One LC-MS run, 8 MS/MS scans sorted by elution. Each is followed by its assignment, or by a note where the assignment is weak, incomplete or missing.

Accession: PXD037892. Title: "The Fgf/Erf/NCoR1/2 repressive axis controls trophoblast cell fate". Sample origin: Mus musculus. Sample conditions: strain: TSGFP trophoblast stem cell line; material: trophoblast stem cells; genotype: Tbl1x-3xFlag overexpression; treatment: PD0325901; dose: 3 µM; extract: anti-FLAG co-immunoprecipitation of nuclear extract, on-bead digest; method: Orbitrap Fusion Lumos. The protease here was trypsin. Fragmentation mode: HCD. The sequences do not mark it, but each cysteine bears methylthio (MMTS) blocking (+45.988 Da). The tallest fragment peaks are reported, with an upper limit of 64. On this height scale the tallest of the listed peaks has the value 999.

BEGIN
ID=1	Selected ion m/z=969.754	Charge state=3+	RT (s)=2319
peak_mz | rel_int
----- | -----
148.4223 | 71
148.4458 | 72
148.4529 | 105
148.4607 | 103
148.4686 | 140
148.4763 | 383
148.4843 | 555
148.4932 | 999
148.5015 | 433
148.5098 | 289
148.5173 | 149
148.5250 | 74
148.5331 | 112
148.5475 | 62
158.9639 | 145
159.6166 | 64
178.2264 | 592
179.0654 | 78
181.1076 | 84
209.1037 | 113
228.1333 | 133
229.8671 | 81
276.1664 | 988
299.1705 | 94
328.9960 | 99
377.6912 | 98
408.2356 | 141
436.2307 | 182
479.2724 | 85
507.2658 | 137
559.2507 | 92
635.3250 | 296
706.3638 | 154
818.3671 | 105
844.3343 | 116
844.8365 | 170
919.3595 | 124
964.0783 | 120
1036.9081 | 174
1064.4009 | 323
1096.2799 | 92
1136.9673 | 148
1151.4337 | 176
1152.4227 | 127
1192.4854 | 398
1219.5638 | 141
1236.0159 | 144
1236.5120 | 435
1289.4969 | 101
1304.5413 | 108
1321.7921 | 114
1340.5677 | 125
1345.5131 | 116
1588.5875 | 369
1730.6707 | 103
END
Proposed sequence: VQAHAQAQAQADVGGEGHSHSCYHDTR isolated at M+1
Conf.: 99%
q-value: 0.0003
Protein: E3 ubiquitin-protein ligase TRIM35 (Trim35, Q8C006)
Location: 375-401
Protein's organism: Mus musculus
Annotated peaks:
228.13  b2
276.17  y2
299.17  b3
408.24  a4
436.23  b4
479.27  a5
507.27  b5
635.33  b6
706.36  b7
844.33  y15++
844.84  y15++ iso1
1036.91  y19++
1064.40  y8
1151.43  y9
1236.02  y23++
1236.51  y23++ iso1
1304.54  y24++
1345.51  y11
1588.59  y14

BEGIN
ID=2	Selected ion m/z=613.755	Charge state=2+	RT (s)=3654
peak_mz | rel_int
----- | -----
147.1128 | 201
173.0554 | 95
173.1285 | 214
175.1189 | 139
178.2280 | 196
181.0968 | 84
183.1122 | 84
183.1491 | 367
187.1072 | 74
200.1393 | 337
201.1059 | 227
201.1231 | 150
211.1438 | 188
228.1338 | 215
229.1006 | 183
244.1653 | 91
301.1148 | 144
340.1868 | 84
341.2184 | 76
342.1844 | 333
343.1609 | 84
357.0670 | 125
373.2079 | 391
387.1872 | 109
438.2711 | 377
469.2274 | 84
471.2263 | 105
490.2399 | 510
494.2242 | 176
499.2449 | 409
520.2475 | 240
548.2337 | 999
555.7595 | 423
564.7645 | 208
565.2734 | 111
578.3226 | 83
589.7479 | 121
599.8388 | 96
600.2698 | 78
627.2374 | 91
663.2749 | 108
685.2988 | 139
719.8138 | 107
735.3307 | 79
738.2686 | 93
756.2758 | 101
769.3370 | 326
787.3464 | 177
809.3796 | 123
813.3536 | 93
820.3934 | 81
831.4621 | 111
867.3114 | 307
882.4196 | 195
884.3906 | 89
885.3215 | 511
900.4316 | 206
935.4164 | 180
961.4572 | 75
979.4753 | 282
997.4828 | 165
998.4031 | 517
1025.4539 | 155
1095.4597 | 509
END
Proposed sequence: MPIEESS[Phospho]PEK
Conf.: 80%
Other candidates: MPIEES[Phospho]SPEK (15%)
The doubt is over which residue is modified.
Protein: Nuclear receptor corepressor 1 (Ncor1, Q60974)
Location: 1201-1210
Protein's organism: Mus musculus
Annotated peaks, taking the likeliest candidate:
147.11  y1
183.15  internal-PI-CO
201.11  a2
211.14  internal-PI
229.10  b2
340.19  internal-PIE
342.18  b3
373.21  y3
469.23  internal-PIEE
471.23  b4
499.24  y9-H3PO4++
548.23  y9++
564.76  p-H3PO4++
600.27  b5
627.24  y5
738.27  y6-H2O
756.28  y6
787.35  y7-H3PO4
867.31  y7-H2O
885.32  y7
900.43  y8-H3PO4
997.48  y9-H3PO4
998.40  y8
1095.46  y9

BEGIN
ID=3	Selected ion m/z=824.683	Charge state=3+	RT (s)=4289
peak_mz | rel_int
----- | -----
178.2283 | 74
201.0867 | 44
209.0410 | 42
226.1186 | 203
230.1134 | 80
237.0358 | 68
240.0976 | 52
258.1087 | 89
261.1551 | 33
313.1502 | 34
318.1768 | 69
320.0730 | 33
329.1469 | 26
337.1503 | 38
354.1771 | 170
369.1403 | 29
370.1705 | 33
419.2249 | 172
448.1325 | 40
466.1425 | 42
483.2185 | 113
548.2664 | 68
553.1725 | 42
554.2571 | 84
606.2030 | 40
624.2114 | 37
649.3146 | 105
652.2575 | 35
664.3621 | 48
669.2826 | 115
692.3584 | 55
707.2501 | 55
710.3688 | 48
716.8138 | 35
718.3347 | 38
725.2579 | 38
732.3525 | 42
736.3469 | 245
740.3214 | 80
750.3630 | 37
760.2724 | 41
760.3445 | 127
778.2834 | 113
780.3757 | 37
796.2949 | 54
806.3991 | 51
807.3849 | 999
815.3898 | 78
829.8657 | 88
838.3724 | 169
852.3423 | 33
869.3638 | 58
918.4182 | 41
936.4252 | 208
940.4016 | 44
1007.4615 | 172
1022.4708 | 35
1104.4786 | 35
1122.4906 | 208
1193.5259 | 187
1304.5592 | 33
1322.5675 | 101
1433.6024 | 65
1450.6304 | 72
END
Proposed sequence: SCTQSATAPQQEADAEASTETGNK isolated at M+1
Conf.: 99%
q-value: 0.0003
Protein: Protein kinase C binding protein 1 (Zmynd8, Q80Y82)
Location: 1097-1120
Protein's organism: Mus musculus
Annotated peaks:
201.09  internal-EA
209.04  a2
226.12  internal-PQ
230.11  internal-TQ
237.04  b2
240.10  internal-QE-H2O
258.11  internal-QE
261.16  y2
318.18  y3
320.07  b3-H2O
329.15  internal-QEA
354.18  internal-PQQ
419.22  y4
448.13  b4-H2O
466.14  b4
483.22  internal-PQQE
548.27  y5
553.17  b5
554.26  internal-PQQEA
606.20  b6-H2O
624.21  b6
649.31  y6
669.28  internal-PQQEAD
707.25  b7-H2O
716.81  y14-H2O++
718.33  y7-H2O
725.26  b7
736.35  y7
778.28  b8-H2O
796.29  b8
807.38  y8
829.87  y16-NH3++
838.37  y16++
918.42  y9-H2O
936.43  y9
1007.46  y10
1104.48  y11-H2O
1122.49  y11
1193.53  y12
1304.56  y13-H2O
1322.57  y13
1433.60  y14-NH3
1450.63  y14

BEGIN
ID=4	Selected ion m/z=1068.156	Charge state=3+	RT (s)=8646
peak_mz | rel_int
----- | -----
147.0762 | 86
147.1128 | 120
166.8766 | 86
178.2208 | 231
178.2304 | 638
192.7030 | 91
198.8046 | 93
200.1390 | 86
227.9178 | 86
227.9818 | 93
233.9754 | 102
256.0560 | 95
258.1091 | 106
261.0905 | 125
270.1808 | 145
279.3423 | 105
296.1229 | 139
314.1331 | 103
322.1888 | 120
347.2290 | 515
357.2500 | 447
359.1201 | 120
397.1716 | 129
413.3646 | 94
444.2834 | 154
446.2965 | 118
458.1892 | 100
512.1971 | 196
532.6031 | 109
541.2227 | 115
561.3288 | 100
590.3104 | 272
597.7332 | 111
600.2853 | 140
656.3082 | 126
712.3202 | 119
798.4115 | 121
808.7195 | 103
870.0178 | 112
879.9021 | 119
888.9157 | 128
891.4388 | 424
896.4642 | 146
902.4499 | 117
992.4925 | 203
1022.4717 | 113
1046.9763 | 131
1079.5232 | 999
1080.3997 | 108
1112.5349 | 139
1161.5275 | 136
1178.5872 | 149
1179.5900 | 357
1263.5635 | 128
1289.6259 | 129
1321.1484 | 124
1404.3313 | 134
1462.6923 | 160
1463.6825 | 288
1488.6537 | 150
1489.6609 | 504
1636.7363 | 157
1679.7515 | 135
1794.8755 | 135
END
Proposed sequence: GVIMSAHSLTDSSSDFMEQVSTSNEDVSLK isolated at M+1
Conf.: 90%
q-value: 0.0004
Protein: Probable helicase senataxin (Setx, A2AKX3)
Location: 736-765
Protein's organism: Mus musculus
Annotated peaks:
147.11  y1
270.18  b3
347.23  y3
359.12  internal-NED
446.30  y4
458.19  internal-NEDV
561.33  y5
600.29  b12++
891.44  y8
896.46  b9
992.49  y9
1079.52  y10
1112.53  b11
1178.59  y11
1179.59  y11 iso1
1289.63  y12-NH3
1488.65  b15
1489.66  b15 iso1

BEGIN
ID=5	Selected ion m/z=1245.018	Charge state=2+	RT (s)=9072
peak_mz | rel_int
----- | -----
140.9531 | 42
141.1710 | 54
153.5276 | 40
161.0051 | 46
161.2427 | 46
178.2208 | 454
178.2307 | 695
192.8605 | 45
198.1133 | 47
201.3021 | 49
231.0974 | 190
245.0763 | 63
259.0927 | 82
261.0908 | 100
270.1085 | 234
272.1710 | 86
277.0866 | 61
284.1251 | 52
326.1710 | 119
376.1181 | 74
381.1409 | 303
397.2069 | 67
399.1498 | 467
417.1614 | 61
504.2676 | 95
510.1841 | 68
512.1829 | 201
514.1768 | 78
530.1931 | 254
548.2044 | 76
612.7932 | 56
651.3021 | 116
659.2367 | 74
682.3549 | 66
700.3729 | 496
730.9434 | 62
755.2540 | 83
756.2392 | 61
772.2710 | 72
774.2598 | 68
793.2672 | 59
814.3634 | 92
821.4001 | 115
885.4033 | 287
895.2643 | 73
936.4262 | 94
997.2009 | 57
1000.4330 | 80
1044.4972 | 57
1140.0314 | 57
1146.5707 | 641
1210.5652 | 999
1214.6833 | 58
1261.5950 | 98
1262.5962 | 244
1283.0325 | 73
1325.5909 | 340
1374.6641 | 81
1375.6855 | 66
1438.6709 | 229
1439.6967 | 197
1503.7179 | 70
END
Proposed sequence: EGTEMEDEELDPLDAYM[Oxidation]EEVK isolated at M+1
Conf.: 99%
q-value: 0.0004
Protein: Probable ATP-dependent RNA helicase DDX46 (Ddx46, Q569Z5)
Location: 216-236
Protein's organism: Mus musculus
Annotated peaks:
270.11  b3-H2O
326.17  internal-LDP
376.12  internal-MED
397.21  internal-PLDA
399.15  b4-H2O
417.16  b4
504.27  y4
530.19  b5-H2O
548.20  b5
651.30  y5
659.24  b6-H2O
774.26  b7-H2O
814.36  y6
821.40  y7-CH4SO
885.40  y7
936.43  y8-CH4SO
1000.43  y8
1146.57  y10-CH4SO
1210.57  y10
1261.60  y11-CH4SO
1262.60  y11-CH4SO iso1
1325.59  y11
1438.67  y12
1503.72  y13-CH4SO

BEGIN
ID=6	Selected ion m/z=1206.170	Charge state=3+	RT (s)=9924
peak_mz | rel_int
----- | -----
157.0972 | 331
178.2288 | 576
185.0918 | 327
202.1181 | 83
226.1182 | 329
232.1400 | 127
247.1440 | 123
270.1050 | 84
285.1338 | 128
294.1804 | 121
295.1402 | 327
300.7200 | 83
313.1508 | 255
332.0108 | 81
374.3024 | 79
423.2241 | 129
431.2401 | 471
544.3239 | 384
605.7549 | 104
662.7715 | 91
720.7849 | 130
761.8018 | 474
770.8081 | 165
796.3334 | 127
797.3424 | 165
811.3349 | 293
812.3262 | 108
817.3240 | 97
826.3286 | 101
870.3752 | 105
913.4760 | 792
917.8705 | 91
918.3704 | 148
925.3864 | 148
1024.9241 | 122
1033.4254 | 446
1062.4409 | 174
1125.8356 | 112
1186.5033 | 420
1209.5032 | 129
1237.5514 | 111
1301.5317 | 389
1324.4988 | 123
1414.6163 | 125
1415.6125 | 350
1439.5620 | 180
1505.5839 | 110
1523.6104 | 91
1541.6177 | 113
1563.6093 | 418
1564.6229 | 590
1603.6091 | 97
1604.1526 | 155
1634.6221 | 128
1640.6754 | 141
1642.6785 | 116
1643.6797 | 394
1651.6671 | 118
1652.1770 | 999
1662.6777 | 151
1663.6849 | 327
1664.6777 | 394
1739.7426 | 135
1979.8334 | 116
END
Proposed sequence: SPQPPVEEEDEHFDDTVVCLDTYNCDLHFK isolated at M+3
Conf.: 90%
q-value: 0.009
Protein: Heterogeneous nuclear ribonucleoprotein U (Hnrnpu, Q8VEK3)
Location: 247-276
Protein's organism: Mus musculus
Annotated peaks:
157.10  a2
185.09  b2
294.18  y2
295.14  b3-H2O
313.15  b3
423.22  internal-PPVE
431.24  y3
544.32  y4
917.87  b16-H2O++
918.37  b16-NH3++
1186.50  y9
1301.53  y10
1414.62  y11
1415.61  y11 iso1
1563.61  y12
1564.62  y12 iso1
1651.67  b28-H2O++
1652.18  b28-H2O++ iso1
1662.68  y13
1663.68  y13 iso1
1664.68  y13 iso2

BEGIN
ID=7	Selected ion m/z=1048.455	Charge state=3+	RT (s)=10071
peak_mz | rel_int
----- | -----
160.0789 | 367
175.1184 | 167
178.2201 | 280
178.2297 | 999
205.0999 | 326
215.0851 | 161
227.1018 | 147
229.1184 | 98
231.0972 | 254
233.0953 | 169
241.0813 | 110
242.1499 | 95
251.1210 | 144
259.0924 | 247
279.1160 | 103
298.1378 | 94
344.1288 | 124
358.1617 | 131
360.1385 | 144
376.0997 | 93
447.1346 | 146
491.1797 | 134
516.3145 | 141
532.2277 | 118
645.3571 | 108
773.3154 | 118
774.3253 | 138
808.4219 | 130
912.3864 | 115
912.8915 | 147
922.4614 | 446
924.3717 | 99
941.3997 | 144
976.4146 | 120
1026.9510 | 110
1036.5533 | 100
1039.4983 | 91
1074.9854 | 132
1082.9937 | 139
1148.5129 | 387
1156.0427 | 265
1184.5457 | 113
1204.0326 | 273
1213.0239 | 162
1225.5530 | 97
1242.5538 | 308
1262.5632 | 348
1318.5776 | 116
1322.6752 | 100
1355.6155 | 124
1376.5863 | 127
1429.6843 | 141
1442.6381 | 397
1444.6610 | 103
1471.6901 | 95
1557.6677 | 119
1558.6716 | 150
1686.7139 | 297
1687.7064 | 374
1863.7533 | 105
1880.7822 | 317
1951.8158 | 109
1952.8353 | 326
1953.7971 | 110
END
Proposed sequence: MTEEEVEMLVAGHEDSNGCINYEELVR isolated at M+1
Conf.: 99%
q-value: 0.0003
Annotated peaks:
175.12  y1
205.10  a2
215.09  b2-H2O
233.10  b2
344.13  b3-H2O
358.16  internal-EEV
360.14  internal-TEE
491.18  b4
516.31  y4
645.36  y5
808.42  y6
912.39  y15++
912.89  y15++ iso1
922.46  y7
976.41  y17++
1184.55  y9
1204.03  y21-NH3++
1262.56  b11
1355.62  y11
1442.64  y12
1557.67  y13
1558.67  y13 iso1
1686.71  y14
1687.71  y14 iso1
1863.75  y16-NH3
1880.78  y16
1951.82  y17
1952.84  y17 iso1

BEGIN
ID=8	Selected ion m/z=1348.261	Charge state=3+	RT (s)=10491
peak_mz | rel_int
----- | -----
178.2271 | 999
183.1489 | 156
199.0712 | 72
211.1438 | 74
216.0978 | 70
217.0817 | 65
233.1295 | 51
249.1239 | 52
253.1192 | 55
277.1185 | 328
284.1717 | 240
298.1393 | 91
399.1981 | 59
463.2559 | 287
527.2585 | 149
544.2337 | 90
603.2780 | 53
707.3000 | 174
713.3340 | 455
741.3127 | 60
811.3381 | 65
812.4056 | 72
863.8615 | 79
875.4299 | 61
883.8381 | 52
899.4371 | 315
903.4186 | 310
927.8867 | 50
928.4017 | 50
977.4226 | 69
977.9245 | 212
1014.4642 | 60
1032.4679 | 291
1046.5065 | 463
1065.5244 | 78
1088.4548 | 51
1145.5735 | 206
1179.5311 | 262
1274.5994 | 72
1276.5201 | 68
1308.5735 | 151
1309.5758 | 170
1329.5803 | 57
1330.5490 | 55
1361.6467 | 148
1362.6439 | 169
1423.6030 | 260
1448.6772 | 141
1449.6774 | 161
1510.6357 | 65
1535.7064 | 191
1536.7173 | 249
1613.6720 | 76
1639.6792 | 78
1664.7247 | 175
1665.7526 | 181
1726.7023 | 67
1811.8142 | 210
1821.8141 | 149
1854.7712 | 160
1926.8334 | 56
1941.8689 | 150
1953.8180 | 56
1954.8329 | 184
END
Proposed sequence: EEERYPVEFEDSESQVFEFESSSEVFSVWQDHK isolated at M+2
Conf.: 99%
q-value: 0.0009
Protein: Probable helicase senataxin (Setx, A2AKX3)
Location: 1052-1084
Protein's organism: Mus musculus
Annotated peaks:
199.07  internal-SE-H2O
216.10  internal-SQ
217.08  internal-SE
249.12  internal-EF-CO
277.12  internal-EF
284.17  y2
399.20  y3
527.26  y4
544.23  b4
707.30  b5
713.33  y5
811.34  b13-H2O++
812.41  y6
863.86  b14++
875.43  a7
899.44  y7
903.42  b7
927.89  b15++
977.42  b16++
977.92  b16++ iso1
1014.46  b8-H2O
1032.47  b8
1046.51  y8
1145.57  y9
1179.53  b9
1308.57  b10
1309.58  y22++
1361.65  y11
1362.64  y11 iso1
1423.60  b11
1448.68  y12
1449.68  y12 iso1
1510.64  b12
1535.71  y13
1536.72  y13 iso1
1639.68  b13
1726.70  b14
1811.81  y15
1854.77  b15
1953.82  b16
1954.83  b16 iso1